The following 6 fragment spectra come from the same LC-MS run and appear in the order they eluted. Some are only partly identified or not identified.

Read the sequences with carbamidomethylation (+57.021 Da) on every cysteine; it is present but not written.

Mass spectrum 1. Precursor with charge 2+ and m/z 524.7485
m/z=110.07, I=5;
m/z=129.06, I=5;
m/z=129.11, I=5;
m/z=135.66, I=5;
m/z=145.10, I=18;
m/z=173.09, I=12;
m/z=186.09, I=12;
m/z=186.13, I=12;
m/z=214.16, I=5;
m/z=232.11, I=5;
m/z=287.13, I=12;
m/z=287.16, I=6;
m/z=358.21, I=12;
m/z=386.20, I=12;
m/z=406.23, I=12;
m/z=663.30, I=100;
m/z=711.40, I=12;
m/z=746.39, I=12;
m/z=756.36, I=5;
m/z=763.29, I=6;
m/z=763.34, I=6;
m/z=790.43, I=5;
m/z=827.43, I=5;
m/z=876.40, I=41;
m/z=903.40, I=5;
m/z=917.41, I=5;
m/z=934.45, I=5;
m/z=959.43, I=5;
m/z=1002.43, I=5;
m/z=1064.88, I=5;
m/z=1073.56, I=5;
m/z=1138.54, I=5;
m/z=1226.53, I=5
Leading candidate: TANVPCVCK
ID confidence: 75%
Alternatives: nothing close
Annotated peaks: 663.30 y(5)+; 876.40 y(7)+; 173.09 b(2)+; 287.13 b(3)+; 386.20 b(4)+; 358.21 a(4)+

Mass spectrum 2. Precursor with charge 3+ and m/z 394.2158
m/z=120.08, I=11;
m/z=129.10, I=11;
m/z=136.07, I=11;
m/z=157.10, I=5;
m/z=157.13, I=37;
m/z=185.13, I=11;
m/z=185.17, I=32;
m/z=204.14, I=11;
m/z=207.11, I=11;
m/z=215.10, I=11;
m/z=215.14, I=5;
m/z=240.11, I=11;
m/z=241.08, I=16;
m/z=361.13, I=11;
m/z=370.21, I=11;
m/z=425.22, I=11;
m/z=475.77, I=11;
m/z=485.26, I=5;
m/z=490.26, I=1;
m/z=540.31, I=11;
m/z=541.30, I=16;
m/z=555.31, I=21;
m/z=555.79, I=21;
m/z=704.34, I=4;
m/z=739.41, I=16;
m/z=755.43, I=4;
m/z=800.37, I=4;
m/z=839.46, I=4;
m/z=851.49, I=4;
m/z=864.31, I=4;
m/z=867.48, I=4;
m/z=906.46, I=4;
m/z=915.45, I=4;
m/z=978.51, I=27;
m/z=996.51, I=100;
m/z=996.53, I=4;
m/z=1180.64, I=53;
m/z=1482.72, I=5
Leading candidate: ALEQLHDAVGK
ID confidence: 90%
Alternatives: nothing close
Annotated peaks: 739.41 y(7)+; 370.21 y(7)++; 867.48 y(8)+; 996.51 y(9)+; 185.13 b(2)+; 555.31 b(5)+; 978.51 y(9)-H2O+; 157.13 a(2)+

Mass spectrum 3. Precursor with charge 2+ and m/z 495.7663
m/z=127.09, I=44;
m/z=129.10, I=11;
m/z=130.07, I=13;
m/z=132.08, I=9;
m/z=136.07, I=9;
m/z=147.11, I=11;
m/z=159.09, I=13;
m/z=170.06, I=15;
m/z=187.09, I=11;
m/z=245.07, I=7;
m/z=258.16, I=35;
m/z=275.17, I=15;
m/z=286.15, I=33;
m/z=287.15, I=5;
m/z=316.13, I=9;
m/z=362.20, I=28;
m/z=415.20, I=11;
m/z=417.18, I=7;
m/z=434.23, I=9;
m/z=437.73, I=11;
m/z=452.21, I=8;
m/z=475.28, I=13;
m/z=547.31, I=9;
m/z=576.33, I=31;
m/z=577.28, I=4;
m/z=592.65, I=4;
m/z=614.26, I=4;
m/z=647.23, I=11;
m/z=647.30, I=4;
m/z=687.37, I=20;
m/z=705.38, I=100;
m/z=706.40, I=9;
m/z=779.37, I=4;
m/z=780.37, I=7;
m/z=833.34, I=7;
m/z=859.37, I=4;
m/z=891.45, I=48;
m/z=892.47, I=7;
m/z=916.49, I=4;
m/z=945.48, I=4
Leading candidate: VWETISGAK
ID confidence: 99%
Alternatives: nothing close
Annotated peaks: 147.11 y(1)+; 275.17 y(3)+; 362.20 y(4)+; 475.28 y(5)+; 576.33 y(6)+; 705.38 y(7)+; 891.45 y(8)+; 286.15 b(2)+; 415.20 b(3)+; 687.37 y(7)-H2O+; 437.73 y(8)-NH3++; 258.16 a(2)+; 316.13 int. WE; 159.09 imm W

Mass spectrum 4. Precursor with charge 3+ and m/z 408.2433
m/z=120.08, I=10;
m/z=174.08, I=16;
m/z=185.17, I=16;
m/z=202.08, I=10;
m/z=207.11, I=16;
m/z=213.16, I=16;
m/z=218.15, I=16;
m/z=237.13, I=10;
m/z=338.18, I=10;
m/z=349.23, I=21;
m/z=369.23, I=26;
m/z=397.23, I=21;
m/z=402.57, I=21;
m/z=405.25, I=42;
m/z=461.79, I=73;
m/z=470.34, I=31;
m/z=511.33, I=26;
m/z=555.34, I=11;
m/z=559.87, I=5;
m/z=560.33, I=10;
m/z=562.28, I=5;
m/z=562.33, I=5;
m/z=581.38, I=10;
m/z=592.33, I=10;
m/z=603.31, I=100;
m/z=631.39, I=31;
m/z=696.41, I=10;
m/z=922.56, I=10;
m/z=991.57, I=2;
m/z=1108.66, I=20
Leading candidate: NSVLLEHVIAK
ID confidence: 99%
Alternatives: nothing close
Annotated peaks: 218.15 y(2)+; 696.41 y(6)+; 405.25 y(7)++; 922.56 y(8)+; 461.79 y(8)++; 511.33 y(9)++; 1108.66 y(10)+; 202.08 b(2)+; 402.57 p-NH3+++

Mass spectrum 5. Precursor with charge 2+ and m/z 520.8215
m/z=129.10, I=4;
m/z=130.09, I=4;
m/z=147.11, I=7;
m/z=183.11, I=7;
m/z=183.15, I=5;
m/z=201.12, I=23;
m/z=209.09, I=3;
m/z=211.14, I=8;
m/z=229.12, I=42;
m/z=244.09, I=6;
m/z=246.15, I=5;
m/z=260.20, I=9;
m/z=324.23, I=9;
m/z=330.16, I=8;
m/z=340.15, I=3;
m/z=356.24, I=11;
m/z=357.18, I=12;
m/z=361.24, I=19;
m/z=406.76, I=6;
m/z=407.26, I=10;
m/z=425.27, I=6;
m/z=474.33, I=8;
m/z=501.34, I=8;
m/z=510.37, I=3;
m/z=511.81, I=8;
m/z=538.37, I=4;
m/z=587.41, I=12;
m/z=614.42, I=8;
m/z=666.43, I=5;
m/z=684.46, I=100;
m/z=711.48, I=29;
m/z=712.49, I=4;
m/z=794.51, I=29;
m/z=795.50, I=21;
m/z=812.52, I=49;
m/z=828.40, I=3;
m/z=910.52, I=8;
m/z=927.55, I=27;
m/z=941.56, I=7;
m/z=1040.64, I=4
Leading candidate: LDQPLITLK
ID confidence: 99%
Alternatives: nothing close
Annotated peaks: 147.11 y(1)+; 260.20 y(2)+; 361.24 y(3)+; 474.33 y(4)+; 587.41 y(5)+; 684.46 y(6)+; 812.52 y(7)+; 406.76 y(7)++; 927.55 y(8)+; 229.12 b(2)+; 357.18 b(3)+; 129.10 y(1)-H2O+; 130.09 y(1)-NH3+; 794.51 y(7)-H2O+; 795.50 y(7)-NH3+; 910.52 y(8)-NH3+; 340.15 b(3)-NH3+; 201.12 a(2)+; 511.81 p-H2O++; 1040.64 p+; 183.15 int. PL-CO; 211.14 int. PL; 244.09 int. DQ; 324.23 int. PLI; 425.27 int. PLIT

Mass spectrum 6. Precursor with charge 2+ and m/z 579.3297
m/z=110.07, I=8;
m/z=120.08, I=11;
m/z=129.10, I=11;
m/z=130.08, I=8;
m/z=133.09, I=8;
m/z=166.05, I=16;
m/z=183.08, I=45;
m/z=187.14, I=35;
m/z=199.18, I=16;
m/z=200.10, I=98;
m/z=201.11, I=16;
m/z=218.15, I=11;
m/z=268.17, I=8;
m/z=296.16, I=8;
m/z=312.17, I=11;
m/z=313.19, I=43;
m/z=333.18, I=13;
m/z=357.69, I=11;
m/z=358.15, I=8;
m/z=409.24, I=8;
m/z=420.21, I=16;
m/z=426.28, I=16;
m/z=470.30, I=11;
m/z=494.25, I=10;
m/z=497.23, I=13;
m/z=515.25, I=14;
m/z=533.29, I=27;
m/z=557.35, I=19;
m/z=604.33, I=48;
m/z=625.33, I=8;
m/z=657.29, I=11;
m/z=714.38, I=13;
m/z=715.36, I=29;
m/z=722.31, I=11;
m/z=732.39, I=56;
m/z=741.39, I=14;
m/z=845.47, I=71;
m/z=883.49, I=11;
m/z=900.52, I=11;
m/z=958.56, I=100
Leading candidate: AQLLQALSDAK
ID confidence: 99%
Alternatives: nothing close
Annotated peaks: 218.15 y(2)+; 333.18 y(3)+; 420.21 y(4)+; 533.29 y(5)+; 604.33 y(6)+; 732.39 y(7)+; 845.47 y(8)+; 958.56 y(9)+; 200.10 b(2)+; 313.19 b(3)+; 426.28 b(4)+; 129.10 y(1)-H2O+; 714.38 y(7)-H2O+; 715.36 y(7)-NH3+; 357.69 y(7)-H2O++; 183.08 b(2)-NH3+; 296.16 b(3)-NH3+; 409.24 b(4)-NH3+

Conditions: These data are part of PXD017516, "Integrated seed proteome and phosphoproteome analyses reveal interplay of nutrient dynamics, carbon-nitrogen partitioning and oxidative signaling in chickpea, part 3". Source species: Cicer arietinum. The peptides result from digestion with trypsin. Note that the instrument was TripleTOF 6600.